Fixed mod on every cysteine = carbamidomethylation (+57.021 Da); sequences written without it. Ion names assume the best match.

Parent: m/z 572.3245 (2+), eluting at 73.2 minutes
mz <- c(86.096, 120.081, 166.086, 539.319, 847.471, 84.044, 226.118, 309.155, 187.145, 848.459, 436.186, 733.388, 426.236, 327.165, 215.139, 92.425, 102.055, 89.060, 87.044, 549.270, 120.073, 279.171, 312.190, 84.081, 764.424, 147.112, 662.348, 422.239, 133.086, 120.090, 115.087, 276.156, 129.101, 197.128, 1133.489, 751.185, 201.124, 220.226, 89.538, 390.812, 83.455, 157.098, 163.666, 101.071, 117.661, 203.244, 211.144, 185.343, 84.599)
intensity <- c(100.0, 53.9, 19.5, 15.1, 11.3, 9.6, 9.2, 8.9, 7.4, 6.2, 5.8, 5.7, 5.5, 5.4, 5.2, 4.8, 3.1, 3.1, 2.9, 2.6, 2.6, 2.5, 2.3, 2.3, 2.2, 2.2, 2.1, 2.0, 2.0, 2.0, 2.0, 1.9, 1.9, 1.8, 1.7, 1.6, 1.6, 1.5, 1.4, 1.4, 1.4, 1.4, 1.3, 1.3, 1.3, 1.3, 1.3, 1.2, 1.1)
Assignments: 166.09 (y1 +F), 279.17 (y2 +L), 211.14 (b2 +IP), 312.19 (b3 +T), 539.32 (b5 +LN), 764.42 (b7 +PQ), 847.47 (b8-H2O), 187.15 (TL-CO internal), 197.13 (TL-H2O internal), 215.14 (TL internal), 226.12 (PQ internal), 309.16 (PQT-H2O internal), 327.17 (PQT internal), 426.24 (PTLN internal), 84.04 (immonium Q-NH3), 86.10 (immonium L/I), 101.07 (immonium Q), 120.08 (immonium F)
Likeliest peptide: IPTLNPQTLF
Match confidence: very strong, 99%
Mass error: +0.8 ppm
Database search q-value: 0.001
Taxon: Helicobacter pylori
Residues whose order the peaks leave open: I1-P2, L4-N5, P6-Q7

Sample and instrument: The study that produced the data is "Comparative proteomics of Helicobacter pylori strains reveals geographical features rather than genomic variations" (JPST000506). The proteins underwent trypsin digestion.